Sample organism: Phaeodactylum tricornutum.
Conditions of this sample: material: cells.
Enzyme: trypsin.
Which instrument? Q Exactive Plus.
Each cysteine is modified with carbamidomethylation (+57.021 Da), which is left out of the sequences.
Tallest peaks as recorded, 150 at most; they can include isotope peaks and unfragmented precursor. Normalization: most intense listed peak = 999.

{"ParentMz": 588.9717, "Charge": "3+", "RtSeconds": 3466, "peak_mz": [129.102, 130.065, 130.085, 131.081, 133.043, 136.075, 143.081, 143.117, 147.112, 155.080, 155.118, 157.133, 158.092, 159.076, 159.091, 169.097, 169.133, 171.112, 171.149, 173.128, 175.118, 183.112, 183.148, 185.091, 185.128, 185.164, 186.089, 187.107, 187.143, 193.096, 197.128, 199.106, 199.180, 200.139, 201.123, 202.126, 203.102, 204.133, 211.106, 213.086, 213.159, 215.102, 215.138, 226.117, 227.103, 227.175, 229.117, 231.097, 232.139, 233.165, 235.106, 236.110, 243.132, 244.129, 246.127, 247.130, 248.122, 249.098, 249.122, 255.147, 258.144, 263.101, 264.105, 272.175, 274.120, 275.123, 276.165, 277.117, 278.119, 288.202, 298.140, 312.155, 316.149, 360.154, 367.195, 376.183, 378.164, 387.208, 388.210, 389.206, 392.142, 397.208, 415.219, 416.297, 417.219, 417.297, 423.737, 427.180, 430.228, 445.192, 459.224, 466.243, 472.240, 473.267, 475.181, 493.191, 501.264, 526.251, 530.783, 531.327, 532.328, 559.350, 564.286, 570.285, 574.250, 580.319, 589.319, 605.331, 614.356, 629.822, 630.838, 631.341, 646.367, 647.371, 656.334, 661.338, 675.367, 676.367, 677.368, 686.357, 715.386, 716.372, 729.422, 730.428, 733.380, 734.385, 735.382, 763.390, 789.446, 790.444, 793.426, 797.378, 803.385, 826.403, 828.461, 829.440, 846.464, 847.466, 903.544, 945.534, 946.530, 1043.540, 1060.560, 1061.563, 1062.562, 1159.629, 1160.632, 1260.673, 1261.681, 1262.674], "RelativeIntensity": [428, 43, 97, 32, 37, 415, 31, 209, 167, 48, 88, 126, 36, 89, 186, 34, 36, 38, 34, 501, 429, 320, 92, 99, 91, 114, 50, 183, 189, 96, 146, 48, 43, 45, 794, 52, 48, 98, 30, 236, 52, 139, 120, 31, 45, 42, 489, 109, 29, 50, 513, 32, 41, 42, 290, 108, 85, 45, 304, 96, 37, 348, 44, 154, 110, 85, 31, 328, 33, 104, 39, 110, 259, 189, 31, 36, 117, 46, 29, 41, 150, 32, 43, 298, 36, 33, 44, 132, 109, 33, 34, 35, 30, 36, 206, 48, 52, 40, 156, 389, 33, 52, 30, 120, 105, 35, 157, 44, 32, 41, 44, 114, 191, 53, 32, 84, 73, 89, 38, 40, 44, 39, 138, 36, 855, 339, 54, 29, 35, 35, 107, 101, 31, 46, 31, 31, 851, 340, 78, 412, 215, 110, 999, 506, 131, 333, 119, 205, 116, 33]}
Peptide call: IDFETVDVLSDDKIR, probability 0.99
Modified residues: none; Molecular formula: C77H125N19O28; Monoisotopic mass: 1763.8941 Da; Precursor mass error: -0.5 ppm; Share of listed intensity explained: 48%; Bonds covered: 13 of 14; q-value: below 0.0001; Protein match: Glutaredoxin (PTTT1_LOCUS2868, A0A8J9S1Y3); Organism: Phaeodactylum tricornutum; Observed mass: 1763.893 Da
Assignments: y1-NH3 = 158.09; y1 = 175.12; y3-NH3(2+) = 200.14; a2 = 201.12; a2 M+1 = 202.13; b2-H2O = 211.11; b2 = 229.12; y2 = 288.20; int TVD-H2O = 298.14; int TVD = 316.15; int FET-H2O = 360.15; y6(2+) = 367.20; b3 = 376.18; int FET = 378.16; int DFE = 392.14; y7-NH3(2+) = 415.22; y3 = 416.30; y3 M+1 = 417.30; y7(2+) = 423.74; int ETVD = 445.19; int DDKI = 472.24; y8(2+) = 473.27; int DFET = 493.19; y9(2+) = 530.78; y4 = 531.33; y4 M+1 = 532.33; y10(2+) = 580.32; y11(2+) = 630.84; y12-H2O(2+) = 686.36; y6 = 733.38; y6 M+1 = 734.39; y14(2+) = 826.40; y7-H2O = 828.46; y7-NH3 = 829.44; y7 = 846.46; y7 M+1 = 847.47; y8 = 945.53; y8 M+1 = 946.53; y9-NH3 = 1043.54; y9 = 1060.56; y9 M+1 = 1061.56; y9 M+2 = 1062.56; y10 = 1159.63; y10 M+1 = 1160.63; y11 = 1260.67; y11 M+1 = 1261.68; y11 M+2 = 1262.67